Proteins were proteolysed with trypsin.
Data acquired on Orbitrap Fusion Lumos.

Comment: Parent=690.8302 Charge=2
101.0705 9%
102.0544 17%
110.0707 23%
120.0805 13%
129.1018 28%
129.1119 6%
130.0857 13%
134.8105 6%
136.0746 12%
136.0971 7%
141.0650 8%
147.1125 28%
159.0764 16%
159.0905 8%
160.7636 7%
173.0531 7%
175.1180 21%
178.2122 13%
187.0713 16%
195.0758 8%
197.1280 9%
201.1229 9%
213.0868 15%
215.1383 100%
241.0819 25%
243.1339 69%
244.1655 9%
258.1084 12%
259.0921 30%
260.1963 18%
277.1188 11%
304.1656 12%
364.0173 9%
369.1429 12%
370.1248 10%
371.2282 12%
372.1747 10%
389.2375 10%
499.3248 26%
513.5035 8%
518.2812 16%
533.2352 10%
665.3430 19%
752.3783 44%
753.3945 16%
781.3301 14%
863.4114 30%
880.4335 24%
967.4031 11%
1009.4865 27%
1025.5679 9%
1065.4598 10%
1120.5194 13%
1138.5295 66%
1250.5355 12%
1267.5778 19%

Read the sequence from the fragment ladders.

Precursor m/z = 690.8302, charge = 2+, neutral mass = 1379.646 Da.

The y series goes from the C-terminus, and its starting value is water plus a proton (19.018):
y1 147.1125: +128.0947 = K
y2 260.1963: +113.0838 = L/I
y3 389.2375: +129.0412 = E
y4 518.2812: +129.0437 = E
y5 665.3430: +147.0618 = F
y6 752.3783: +87.0353 = S
y7 880.4335: +128.0552 = Q
y8 1009.4865: +129.0530 = E
y9 1138.5295: +129.0430 = E
y10 1267.5778: +129.0483 = E
Gap between the last y ion and the whole peptide (MH+): 113.08 = L/I

b series from the N-terminal end, starting value H+ (1.007):
b2 243.1339: +242.1266 = perhaps E + L/I, or K + N (order unknown)
b3 372.1747: +129.0408 = E

The matched peptide is IEEEQSFEELK, calculated mass 1379.646 Da. The ladders do not distinguish L from I.

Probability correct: 99%
Ion assignments: y1 = 147.1125; y2 = 260.1963; y3 = 389.2375; y4 = 518.2812; y5 = 665.3430; y6 = 752.3783; y7 = 880.4335; y8 = 1009.4865; y9 = 1138.5295; y10 = 1267.5778; b2 = 243.1339; b3 = 372.1747; y1-18 = 129.1018; y1-17 = 130.0857; y3-18 = 371.2282; y7-17 = 863.4114; y9-18 = 1120.5194; y10-17 = 1250.5355; a2 = 215.1383; internal EE-18 = 241.0819; internal EQ = 258.1084; internal EE = 259.0921; internal FE = 277.1188; immonium Q = 101.0705; immonium E = 102.0544; immonium F = 120.0805